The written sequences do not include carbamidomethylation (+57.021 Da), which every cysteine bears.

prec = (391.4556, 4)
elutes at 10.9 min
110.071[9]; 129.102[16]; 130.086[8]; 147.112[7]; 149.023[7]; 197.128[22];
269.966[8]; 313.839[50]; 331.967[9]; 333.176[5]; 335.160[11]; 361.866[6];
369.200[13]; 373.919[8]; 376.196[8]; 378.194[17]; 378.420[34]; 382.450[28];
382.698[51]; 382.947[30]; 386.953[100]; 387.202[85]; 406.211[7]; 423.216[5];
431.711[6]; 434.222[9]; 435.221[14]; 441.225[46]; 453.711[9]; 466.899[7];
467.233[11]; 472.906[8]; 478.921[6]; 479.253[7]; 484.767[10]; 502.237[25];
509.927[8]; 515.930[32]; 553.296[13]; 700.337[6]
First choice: QLSEHQRIHTGEK (prob. 99%)
PTMs: none
Bond coverage: 7 of 12
Annotation:
386.95 → p-H2O++++
387.20 → p-NH3++++
441.23 → y11+++
129.10 → y1-H2O+
369.20 → y9+++
553.30 → y9++
484.77 → y8++
434.22 → y4+
110.07 → immonium H
130.09 → y1-NH3+
472.91 → b12+++
479.25 → y12+++ iso1
147.11 → y1+
700.34 → b12-NH3++
431.71 → b7-NH3++
478.92 → y12+++
333.18 → y3+

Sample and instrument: Recorded for this sample: run type: standard. Frag. method: HCD. Origin: chemical peptide synthesis.